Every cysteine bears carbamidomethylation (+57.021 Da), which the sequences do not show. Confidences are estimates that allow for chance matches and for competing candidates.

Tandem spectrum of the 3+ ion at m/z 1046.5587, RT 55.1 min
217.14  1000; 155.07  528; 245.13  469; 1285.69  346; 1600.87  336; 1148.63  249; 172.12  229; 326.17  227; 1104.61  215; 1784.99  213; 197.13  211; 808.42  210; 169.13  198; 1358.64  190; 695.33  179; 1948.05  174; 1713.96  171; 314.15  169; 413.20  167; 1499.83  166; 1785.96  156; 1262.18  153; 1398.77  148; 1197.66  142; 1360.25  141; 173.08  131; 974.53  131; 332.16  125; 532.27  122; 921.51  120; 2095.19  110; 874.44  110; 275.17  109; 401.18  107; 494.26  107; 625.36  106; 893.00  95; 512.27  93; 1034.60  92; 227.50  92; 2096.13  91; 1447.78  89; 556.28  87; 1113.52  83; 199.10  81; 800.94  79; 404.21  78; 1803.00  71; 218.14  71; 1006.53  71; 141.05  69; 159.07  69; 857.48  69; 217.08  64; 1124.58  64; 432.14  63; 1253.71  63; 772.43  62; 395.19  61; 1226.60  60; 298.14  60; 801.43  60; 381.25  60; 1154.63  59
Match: MLSSPVESVLFYAITTLHNLLLYQEGAK (prob. 0.99)
Modified residues: none; Chemical formula: C145H229N33O42S; Precursor error: +0.8 ppm; Matched intensity: 69%; Backbone bonds with an ion: 21 of 27; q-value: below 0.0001; Source protein: Junction plakoglobin (JUP, Q8SPJ1); Order taken from the database: M1-L2, P5-V6, S8-V9, L10-F11, G26-K28
Assigned peaks:
217.14  1000 a2; 155.07  528 unknown; 245.13  469 b2; 1285.69  346 y11; 1600.87  336 y14; 1148.63  249 y10; 172.12  229 unknown; 326.17  227 PVE internal; 1104.61  215 y19++; 1784.99  213 y16; 197.13  211 PV internal; 808.42  210 y7; 169.13  198 PV-CO internal; 1358.64  190 unknown; 695.33  179 y6; 1948.05  174 y17; 1713.96  171 y15; 314.15  169 b3-H2O; 413.20  167 SPVE internal; 1499.83  166 y13; 1785.96  156 unknown; 1262.18  153 y22++; 1398.77  148 y12; 1197.66  142 y21++; 1360.25  141 y24++; 173.08  131 unknown; 974.53  131 y17++; 332.16  125 b3; 532.27  122 y5; 921.51  120 y8; 2095.19  110 unknown; 874.44  110 unknown; 275.17  109 y3; 401.18  107 b4-H2O; 494.26  107 unknown; 625.36  106 PVESVL internal; 893.00  95 y16++; 512.27  93 PVESV internal; 1034.60  92 y9; 227.50  92 unknown; 2096.13  91 unknown; 1447.78  89 unknown; 556.28  87 unknown; 1113.52  83 unknown; 199.10  81 unknown; 800.94  79 y14++; 404.21  78 y4; 1803.00  71 unknown; 218.14  71 unknown; 1006.53  71 unknown; 141.05  69 unknown; 159.07  69 unknown; 857.48  69 y15++; 217.08  64 ES internal; 1124.58  64 unknown; 432.14  63 unknown; 1253.71  63 unknown; 772.43  62 unknown; 395.19  61 unknown; 1226.60  60 unknown; 298.14  60 unknown; 801.43  60 unknown; 381.25  60 unknown; 1154.63  59 unknown

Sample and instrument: Organism(s): Bos taurus. Digestion was done with trypsin. The fragmentation method was HCD, and the measurements were made on Q Exactive HF.